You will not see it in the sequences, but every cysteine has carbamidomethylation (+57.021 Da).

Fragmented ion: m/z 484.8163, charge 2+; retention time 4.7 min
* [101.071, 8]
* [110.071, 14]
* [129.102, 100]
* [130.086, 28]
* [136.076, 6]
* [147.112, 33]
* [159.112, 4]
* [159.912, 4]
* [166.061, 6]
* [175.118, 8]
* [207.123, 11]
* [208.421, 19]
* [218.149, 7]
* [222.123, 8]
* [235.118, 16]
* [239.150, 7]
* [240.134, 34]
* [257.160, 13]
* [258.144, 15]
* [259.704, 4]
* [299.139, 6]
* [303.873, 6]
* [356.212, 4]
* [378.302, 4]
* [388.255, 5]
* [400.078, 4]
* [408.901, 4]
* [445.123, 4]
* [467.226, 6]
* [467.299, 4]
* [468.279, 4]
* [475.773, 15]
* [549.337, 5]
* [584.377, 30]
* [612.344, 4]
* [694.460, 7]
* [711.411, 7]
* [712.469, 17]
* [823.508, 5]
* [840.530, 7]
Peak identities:
147.112: y1 +K
388.255: y3 +LQ
584.377: y5 +PV
712.469: y6 +K
840.530: y7 +Q
257.160: b2 +KQ
694.460: b6
129.102: y1-H2O
130.086: y1-NH3
258.144: y2-NH3
823.508: y7-NH3
239.150: b2-H2O
240.134: b2-NH3
101.071: imm Q
Peptide call: KQKPVLQK
Probability: 0.99
Modified residues: none | Explained intensity: 63% | Cleavages seen: 6 of 7 | From protein: 2-oxoglutarate dehydrogenase complex component E1 (OGDH, Q02218) | Residues the ladder does not order: P4-V5

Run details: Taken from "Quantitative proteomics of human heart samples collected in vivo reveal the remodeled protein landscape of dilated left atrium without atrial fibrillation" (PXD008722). Material from Homo sapiens was analysed. Enzyme: trypsin. The instrument in this experiment was Q Exactive; ions were fragmented by HCD.